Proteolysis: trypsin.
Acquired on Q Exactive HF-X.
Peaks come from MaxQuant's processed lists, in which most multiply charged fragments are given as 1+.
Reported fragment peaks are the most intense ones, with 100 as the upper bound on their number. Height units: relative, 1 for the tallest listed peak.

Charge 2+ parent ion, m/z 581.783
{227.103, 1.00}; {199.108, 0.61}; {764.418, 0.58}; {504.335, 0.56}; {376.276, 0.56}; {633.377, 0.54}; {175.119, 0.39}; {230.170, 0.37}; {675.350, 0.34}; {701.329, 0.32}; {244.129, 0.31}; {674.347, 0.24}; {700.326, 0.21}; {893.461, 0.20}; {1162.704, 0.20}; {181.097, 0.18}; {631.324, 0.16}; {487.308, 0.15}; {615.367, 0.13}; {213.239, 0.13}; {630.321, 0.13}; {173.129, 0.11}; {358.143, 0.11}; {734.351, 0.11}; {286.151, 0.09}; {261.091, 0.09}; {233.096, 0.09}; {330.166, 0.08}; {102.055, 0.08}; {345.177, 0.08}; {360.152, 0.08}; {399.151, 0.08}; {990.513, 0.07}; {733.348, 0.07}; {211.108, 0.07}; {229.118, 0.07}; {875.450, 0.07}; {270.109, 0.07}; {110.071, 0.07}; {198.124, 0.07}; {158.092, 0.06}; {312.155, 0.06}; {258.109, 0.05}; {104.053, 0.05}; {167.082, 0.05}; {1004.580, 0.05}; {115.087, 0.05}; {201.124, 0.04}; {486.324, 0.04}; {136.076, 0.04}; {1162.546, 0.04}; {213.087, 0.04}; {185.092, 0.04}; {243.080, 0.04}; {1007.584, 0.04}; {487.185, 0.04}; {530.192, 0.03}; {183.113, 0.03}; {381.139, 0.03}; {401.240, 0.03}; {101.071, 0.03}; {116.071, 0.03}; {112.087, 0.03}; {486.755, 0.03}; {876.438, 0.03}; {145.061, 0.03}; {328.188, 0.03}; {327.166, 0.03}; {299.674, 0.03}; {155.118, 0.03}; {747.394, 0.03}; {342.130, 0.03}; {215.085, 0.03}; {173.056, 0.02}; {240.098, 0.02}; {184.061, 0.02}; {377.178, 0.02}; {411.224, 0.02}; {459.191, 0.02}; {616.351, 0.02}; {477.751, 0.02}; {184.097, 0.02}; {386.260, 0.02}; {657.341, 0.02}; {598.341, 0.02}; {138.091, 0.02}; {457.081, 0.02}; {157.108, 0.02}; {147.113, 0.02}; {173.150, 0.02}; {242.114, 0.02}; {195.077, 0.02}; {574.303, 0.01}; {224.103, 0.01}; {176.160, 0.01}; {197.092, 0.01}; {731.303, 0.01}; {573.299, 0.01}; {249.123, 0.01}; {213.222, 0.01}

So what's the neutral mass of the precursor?
The m/z less the proton mass (1.00728), all multiplied by 2, is 1161.551 Da.

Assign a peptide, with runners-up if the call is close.
1) GDPEMEQK[TMT6plex], probability 99%

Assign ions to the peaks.
376.276	y1
504.335	y2
633.377	y3
764.418	y4
893.461	y5
990.513	y6
173.056	b2
270.109	b3
399.151	b4
530.192	b5
486.324	y2-H2O
487.308	y2-NH3
615.367	y3-H2O
616.351	y3-NH3
747.394	y4-NH3
875.450	y5-H2O
876.438	y5-NH3
486.755	y6-H2O++
381.139	b4-H2O
145.061	a2
242.114	a3
342.130	DPE internal
358.143	PEM internal
487.185	PEME internal
101.071	imm. Q
102.055	imm. E
104.053	imm. M
230.170	cleaved tag

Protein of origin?
Phosphoribosylformylglycinamidine synthase (PFAS, O15067), residues 487 to 494.

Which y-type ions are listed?
y1, y2, y3, y4, y5 and y6.

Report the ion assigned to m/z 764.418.
m/z 764.418: y4, the last 4 residues (MEQK), charge 1+.